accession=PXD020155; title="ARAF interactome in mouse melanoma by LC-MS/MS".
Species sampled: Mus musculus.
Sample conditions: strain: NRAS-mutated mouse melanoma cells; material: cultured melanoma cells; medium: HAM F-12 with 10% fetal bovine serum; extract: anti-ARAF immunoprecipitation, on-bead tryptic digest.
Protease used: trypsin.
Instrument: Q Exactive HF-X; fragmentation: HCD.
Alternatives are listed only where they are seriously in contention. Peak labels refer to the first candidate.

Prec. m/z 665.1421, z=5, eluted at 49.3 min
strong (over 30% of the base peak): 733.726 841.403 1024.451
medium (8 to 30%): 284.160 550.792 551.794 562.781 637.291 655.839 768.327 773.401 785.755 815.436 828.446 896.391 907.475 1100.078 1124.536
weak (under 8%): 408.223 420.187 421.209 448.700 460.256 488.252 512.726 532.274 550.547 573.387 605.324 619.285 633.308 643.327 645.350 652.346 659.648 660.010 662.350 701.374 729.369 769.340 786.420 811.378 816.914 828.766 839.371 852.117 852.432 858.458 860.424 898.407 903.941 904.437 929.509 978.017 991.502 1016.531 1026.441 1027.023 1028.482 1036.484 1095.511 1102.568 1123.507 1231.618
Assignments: 978.02 -> y20(2+) | 652.35 -> y20(3+) | 701.37 -> y21(3+) +F | 1100.08 -> y22(2+) +P | 733.73 -> y22(3+) | 785.76 -> y24(3+) +GV | 828.45 -> y26(3+) +GA | 852.12 -> y27(3+) +A | 637.29 -> b5 | 768.33 -> b6 +M | 839.37 -> b7 +A | 420.19 -> b7(2+) | 896.39 -> b8 +G | 448.70 -> b8(2+) | 1024.45 -> b10 +AG | 512.73 -> b10(2+) | 1123.51 -> b11 +V | 619.29 -> b5-18 | 811.38 -> b16-18(2+)
Hits:
1. RSYETMAGAGVPFSANGRPLASGIRSSSQPAAK [fairly high, 90%]
PTMs: none
Theoretical neutral mass: 3320.6684 Da
Explained intensity: 42%
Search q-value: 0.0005
Organism: Mus musculus